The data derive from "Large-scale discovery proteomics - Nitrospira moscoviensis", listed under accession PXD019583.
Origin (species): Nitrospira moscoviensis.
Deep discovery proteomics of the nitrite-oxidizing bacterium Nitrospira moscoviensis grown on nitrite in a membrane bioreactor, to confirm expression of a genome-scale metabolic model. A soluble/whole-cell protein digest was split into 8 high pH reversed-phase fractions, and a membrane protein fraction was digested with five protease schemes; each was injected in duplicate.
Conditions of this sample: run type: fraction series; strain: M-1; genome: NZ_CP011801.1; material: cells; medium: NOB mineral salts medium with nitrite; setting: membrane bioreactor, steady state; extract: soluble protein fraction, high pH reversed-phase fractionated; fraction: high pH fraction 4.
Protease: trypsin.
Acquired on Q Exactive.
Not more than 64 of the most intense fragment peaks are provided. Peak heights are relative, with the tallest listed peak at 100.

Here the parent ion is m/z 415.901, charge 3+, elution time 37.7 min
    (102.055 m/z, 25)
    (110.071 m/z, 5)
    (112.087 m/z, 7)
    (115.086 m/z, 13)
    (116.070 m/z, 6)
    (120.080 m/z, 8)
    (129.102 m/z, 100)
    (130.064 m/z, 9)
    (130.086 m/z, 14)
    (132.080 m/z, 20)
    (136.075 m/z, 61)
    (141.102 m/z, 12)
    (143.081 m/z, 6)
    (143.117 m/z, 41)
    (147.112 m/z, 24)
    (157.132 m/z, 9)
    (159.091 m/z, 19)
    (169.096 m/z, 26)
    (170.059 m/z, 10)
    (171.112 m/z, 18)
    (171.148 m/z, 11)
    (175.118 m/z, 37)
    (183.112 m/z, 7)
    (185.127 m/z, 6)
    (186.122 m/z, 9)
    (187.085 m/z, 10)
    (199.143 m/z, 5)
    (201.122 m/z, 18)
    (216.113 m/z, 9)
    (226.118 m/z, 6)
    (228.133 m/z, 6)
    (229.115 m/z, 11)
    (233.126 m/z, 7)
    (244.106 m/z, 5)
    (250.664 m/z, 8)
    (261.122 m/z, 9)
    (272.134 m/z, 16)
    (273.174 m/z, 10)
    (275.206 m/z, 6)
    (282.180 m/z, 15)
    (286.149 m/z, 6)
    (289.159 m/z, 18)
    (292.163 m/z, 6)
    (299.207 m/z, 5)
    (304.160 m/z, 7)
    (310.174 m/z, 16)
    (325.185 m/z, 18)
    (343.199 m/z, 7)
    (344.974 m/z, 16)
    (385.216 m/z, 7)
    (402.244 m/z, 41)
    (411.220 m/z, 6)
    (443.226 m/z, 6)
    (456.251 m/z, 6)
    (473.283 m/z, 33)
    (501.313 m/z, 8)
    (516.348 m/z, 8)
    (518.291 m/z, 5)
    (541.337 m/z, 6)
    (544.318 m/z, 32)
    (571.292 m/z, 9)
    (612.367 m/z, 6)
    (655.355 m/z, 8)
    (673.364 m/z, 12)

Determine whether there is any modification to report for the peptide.
No, none to report.

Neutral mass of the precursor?
M = (m/z − 1.00728) × 3 = 1244.681 Da.

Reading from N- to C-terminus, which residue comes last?
Arginine, R.

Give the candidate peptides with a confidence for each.
YKPAIEAALNR
Confidence: 0.98
Other contenders: none found

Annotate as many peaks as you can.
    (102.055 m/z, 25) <Imm-E>
    (110.071 m/z, 5) <unknown>
    (112.087 m/z, 7) <Imm-R-17>
    (115.086 m/z, 13) <unknown>
    (116.070 m/z, 6) <unknown>
    (120.080 m/z, 8) <unknown>
    (129.102 m/z, 100) <unknown>
    (130.064 m/z, 9) <unknown>
    (130.086 m/z, 14) <unknown>
    (132.080 m/z, 20) <unknown>
    (136.075 m/z, 61) <Imm-Y>
    (141.102 m/z, 12) <unknown>
    (143.081 m/z, 6) <unknown>
    (143.117 m/z, 41) <unknown>
    (147.112 m/z, 24) <unknown>
    (157.132 m/z, 9) <unknown>
    (159.091 m/z, 19) <unknown>
    (169.096 m/z, 26) <unknown>
    (170.059 m/z, 10) <unknown>
    (171.112 m/z, 18) <unknown>
    (171.148 m/z, 11) <unknown>
    (175.118 m/z, 37) <y1>
    (183.112 m/z, 7) <unknown>
    (185.127 m/z, 6) <unknown>
    (186.122 m/z, 9) <unknown>
    (187.085 m/z, 10) <unknown>
    (199.143 m/z, 5) <unknown>
    (201.122 m/z, 18) <unknown>
    (216.113 m/z, 9) <unknown>
    (226.118 m/z, 6) <unknown>
    (228.133 m/z, 6) <unknown>
    (229.115 m/z, 11) <unknown>
    (233.126 m/z, 7) <unknown>
    (244.106 m/z, 5) <unknown>
    (250.664 m/z, 8) <unknown>
    (261.122 m/z, 9) <unknown>
    (272.134 m/z, 16) <y2-17>
    (273.174 m/z, 10) <unknown>
    (275.206 m/z, 6) <unknown>
    (282.180 m/z, 15) <internal PAI>
    (286.149 m/z, 6) <unknown>
    (289.159 m/z, 18) <y2>
    (292.163 m/z, 6) <b2>
    (299.207 m/z, 5) <unknown>
    (304.160 m/z, 7) <unknown>
    (310.174 m/z, 16) <unknown>
    (325.185 m/z, 18) <unknown>
    (343.199 m/z, 7) <unknown>
    (344.974 m/z, 16) <unknown>
    (385.216 m/z, 7) <y3-17>
    (402.244 m/z, 41) <y3>
    (411.220 m/z, 6) <internal PAIE>
    (443.226 m/z, 6) <b4-17>
    (456.251 m/z, 6) <y4-17>
    (473.283 m/z, 33) <y4>
    (501.313 m/z, 8) <unknown>
    (516.348 m/z, 8) <unknown>
    (518.291 m/z, 5) <unknown>
    (541.337 m/z, 6) <unknown>
    (544.318 m/z, 32) <y5>
    (571.292 m/z, 9) <unknown>
    (612.367 m/z, 6) <unknown>
    (655.355 m/z, 8) <y6-18>
    (673.364 m/z, 12) <y6>